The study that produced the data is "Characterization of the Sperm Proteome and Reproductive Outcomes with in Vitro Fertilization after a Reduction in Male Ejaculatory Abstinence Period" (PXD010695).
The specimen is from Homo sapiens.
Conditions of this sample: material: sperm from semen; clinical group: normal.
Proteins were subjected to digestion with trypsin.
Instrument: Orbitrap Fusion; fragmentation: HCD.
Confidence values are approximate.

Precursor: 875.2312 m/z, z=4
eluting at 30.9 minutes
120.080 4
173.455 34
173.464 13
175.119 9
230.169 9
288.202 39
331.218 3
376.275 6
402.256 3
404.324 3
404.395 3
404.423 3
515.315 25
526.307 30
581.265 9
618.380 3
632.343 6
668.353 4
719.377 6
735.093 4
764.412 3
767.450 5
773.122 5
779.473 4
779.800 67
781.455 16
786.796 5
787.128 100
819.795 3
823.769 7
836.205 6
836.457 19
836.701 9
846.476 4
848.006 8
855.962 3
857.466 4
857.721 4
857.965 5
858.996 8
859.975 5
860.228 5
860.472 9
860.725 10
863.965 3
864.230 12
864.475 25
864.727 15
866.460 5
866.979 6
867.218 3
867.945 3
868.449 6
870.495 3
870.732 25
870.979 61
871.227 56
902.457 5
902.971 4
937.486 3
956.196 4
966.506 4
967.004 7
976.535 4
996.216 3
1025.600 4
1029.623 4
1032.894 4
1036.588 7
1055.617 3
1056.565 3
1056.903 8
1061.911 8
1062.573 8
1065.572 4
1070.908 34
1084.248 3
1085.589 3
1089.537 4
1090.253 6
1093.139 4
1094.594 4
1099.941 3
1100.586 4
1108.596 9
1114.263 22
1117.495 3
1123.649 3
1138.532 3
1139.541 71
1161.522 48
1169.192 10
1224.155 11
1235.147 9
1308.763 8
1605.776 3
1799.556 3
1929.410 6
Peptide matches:
1. (tmt)-TATESFASDPILYRPVAVALDTK(tmt)GPEIR + a sodium ion in place of a proton (+21.982 Da) (site open) (uncertain)
Peaks accounted for:
m/z 120.080: imm F
m/z 175.119: y1
m/z 230.169: intact tag
m/z 288.202: y2
m/z 331.218: b1
m/z 402.256: b2
m/z 515.315: y7^2+
m/z 632.343: b4
m/z 719.377: b5
m/z 779.800: y19^3+
m/z 848.006: y14^2+
m/z 870.732: precursor-H2O^4+
m/z 870.979: precursor-NH3^4+
m/z 871.227: precursor-NH3^4+ isotope
m/z 902.457: b14^2+
m/z 937.486: b7
m/z 956.196: y24^3+
m/z 976.535: b23^3+
m/z 1029.623: y7
m/z 1032.894: y26^3+
m/z 1055.617: y17-NH3^2+
m/z 1056.565: y27^3+
m/z 1056.903: y27^3+ isotope
m/z 1070.908: b26^3+
m/z 1108.596: b27^3+
m/z 1161.522: b9
m/z 1169.192: y19^2+
m/z 1235.147: b21^2+